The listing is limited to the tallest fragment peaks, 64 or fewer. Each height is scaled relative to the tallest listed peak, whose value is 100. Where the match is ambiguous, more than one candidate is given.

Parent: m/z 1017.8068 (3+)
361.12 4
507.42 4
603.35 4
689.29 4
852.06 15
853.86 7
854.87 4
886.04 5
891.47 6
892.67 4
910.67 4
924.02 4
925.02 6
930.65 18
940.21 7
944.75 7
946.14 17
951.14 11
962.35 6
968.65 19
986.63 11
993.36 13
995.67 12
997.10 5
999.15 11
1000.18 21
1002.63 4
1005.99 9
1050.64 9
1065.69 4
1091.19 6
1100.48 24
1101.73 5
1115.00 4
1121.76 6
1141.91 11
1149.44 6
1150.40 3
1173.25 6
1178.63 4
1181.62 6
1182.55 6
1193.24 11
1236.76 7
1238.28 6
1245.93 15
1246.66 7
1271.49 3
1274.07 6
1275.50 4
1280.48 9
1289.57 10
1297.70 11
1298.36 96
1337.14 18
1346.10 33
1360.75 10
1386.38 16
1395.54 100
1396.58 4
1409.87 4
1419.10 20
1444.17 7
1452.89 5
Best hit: EAMSSDFSWKEPAKDYLDVYQSLVNE (0.99)
Modifications: none; Formula: C136H199N31O47S; Precursor error: +4.3 ppm; Explained intensity: 58%; Backbone bonds with an ion: 11 of 25; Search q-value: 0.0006; Protein: Glycogen synthase (glgA, A0A2T5IN53); Species: Trichococcus patagoniensis; Precursor neutral mass: 3050.399 Da; Stretches of unproven order: E1-M3, S4-W9, K10-E11, P12-L17, N25-E26
Fragment ions:
mz,ion
361.12,y3
689.29,y6
852.06,y7
930.65,b24^3
951.14,y8 or y24^3
968.65,b25^3 or y25-H2O^3
993.36,b17^2
1005.99,y17^2
1050.64,b18^2
1100.48,b19^2
1245.93,b21^2
1280.48,b22-H2O^2 or b11-H2O
1289.57,b22^2
1298.36,b11
1337.14,b23-H2O^2
1346.10,b23^2
1360.75,y23^2
1386.38,b24-H2O^2
1395.54,b24^2 or b12

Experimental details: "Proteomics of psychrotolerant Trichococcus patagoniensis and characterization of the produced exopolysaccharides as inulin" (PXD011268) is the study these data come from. Organism(s): Trichococcus patagoniensis. Sample details: strain: DSM 18806T; material: cells; treatment: growth at 0 °C; extract: French press lysate, in-gel tryptic digest; fraction: gel slice c. Proteins were proteolysed with trypsin. Tandem mass spectra were obtained on LTQ Orbitrap by means of CID fragmentation. The fragment scans are low resolution (about ±0.5 m/z).